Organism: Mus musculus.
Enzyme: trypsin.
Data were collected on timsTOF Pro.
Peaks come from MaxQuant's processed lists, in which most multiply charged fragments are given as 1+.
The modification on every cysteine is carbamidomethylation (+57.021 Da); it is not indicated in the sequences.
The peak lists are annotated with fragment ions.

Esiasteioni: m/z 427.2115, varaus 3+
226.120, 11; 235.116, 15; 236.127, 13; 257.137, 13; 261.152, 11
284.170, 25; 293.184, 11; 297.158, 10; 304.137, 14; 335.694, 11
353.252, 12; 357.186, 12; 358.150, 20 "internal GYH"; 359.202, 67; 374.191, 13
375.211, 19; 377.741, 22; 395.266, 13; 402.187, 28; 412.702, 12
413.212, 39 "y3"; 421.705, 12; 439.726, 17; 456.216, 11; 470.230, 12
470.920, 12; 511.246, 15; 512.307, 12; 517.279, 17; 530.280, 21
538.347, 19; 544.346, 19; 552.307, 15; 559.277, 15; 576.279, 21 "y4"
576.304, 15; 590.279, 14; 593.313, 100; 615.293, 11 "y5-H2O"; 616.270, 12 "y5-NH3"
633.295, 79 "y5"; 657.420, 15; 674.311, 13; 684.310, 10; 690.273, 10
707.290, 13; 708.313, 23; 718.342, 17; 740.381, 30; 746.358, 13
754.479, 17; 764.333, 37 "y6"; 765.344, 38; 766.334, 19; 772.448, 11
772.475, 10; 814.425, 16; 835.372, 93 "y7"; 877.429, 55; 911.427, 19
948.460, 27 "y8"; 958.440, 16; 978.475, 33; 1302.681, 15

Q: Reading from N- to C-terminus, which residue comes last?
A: K, lysine.

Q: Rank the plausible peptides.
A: ALM(ox)LAMGYHEK (confidence 99%)

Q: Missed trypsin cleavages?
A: None.

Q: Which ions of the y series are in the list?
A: y3, y4, y5, y6, y7 and y8.